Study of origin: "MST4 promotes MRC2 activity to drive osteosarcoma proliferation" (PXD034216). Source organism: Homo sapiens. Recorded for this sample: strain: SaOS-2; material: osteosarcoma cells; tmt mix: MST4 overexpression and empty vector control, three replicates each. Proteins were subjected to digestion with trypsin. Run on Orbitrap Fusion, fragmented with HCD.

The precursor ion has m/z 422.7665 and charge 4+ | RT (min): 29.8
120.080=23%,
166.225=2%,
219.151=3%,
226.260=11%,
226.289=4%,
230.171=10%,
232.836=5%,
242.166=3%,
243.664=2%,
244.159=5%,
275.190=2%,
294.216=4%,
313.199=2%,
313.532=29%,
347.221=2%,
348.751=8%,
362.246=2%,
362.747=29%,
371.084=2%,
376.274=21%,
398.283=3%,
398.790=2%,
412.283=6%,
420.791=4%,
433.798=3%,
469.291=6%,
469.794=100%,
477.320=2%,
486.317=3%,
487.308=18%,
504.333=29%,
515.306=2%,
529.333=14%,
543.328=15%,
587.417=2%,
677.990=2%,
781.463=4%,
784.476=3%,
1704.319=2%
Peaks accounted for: y1+ +K[+229.1629] (376.274); y2+ +Q (504.333); b1++ +[+229.1629]-K[+229.1629] (294.216); b2++ +H (362.747); b2+++ (242.166); b3++ +V (412.283); b3+++ (275.190); b4++ +D (469.794); b4+++ (313.532); b5++ +F (543.328); y2-NH3+ (487.308); y2-NH3++ (244.159); immonium F (120.080); whole tag (230.171)
Best hit: [+229.1629]-K[+229.1629]HVDFVQK[+229.1629]
Assignment confidence: 99%
Other candidates: none close
Modifications: a TMT 6/10/11-plex tag on the N-terminus, a TMT 6/10/11-plex tag on K1 and a TMT 6/10/11-plex tag on K8 | Molecular formula: C70[13C]12H133N16[15N]3O18 | Mass error: -1.2 ppm | Intensity explained: 75% | Bonds covered: 7 of 7 | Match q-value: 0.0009 | Protein: Maternal embryonic leucine zipper kinase (MELK, Q14680) | Residues: 585-592 | Species: Homo sapiens